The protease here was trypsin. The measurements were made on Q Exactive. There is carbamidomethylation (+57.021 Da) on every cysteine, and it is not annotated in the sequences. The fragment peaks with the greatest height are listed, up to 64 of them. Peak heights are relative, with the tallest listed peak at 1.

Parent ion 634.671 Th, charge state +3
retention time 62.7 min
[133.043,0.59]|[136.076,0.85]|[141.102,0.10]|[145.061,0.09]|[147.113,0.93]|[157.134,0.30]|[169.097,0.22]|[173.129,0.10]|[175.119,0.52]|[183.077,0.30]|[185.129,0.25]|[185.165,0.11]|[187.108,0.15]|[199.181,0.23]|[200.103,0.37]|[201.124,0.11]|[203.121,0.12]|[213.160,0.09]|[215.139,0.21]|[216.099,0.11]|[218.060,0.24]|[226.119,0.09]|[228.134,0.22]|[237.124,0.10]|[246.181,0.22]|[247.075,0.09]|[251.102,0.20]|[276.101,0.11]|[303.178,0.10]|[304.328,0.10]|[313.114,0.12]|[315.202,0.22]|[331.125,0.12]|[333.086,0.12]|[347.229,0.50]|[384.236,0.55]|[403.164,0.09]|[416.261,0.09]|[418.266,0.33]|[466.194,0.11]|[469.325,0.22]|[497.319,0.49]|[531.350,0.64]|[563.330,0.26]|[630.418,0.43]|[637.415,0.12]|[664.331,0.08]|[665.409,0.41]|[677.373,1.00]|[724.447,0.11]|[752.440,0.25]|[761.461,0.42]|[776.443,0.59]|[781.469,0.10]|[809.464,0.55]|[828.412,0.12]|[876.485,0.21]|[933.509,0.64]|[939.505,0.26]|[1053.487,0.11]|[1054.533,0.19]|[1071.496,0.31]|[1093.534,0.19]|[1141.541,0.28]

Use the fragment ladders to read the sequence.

The 3+ precursor at m/z 634.671 corresponds to a neutral mass of 1900.991 Da.

y ions read from the C-terminal end; the starting point is water plus a proton (19.018):
y1 147.113: +128.095 = K
y2 246.181: +99.068 = V
y3 347.229: +101.048 = T
y4 418.266: +71.037 = A
y5 531.350: +113.084 = L/I
y6 630.418: +99.068 = V
y7 761.461: +131.043 = M
y8 876.485: +115.024 = D
y9 933.509: +57.024 = G
y10 1093.534: +160.025 = C(+57.02)
From the last y ion to the intact peptide (MH+): 808.46 = an unassigned stretch

Start at 1.007 (a proton) and follow the b series from the N-terminus:
b2 228.134: +227.127 = a gap that may be A + R, or L/I + N, or Q + V (this step gives no order)
b3 384.236: +156.102 = R
b4 497.319: +113.083 = L/I
b6 665.409: +168.090 = a gap that may be A + P (this step gives no order)
b7 752.440: +87.031 = S
b8 809.464: +57.024 = G
b ion 1141.541: +332.077 = an unassigned stretch

Putting the steps together: <gap 227.127>RL<gap 168.090>SGCGDMVLATVK. This is not a full sequence. I and L are not distinguished.

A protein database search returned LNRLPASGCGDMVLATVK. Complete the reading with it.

Gap 227.127 -> LN (227.127)
Gap 168.090 -> PA (168.090)
The peptide's calculated mass is 1900.986 Da.

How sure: 0.99
What each peak is:
- imm(C(cam)), 133.04
- internal PA-CO, 141.10
- internal SG, 145.06
- y1, 147.11
- internal LA-CO, 157.13
- internal PA, 169.10
- internal LA, 185.13
- internal VL-CO, 185.17
- y4-NH3²⁺, 201.12
- internal VL, 213.16
- internal ASG, 216.10
- internal GC, 218.06
- b2, 228.13
- y2, 246.18
- internal DM, 247.08
- internal CGD, 333.09
- y3, 347.23
- b3, 384.24
- internal GDMV, 403.16
- y4, 418.27
- a4, 469.33
- b4, 497.32
- y5, 531.35
- y6, 630.42
- a6, 637.42
- b6, 665.41
- a7, 724.45
- b7, 752.44
- y7, 761.46
- a8, 781.47
- b8, 809.46
- y8, 876.49
- y9, 933.51
- y10, 1093.53
- b11, 1141.54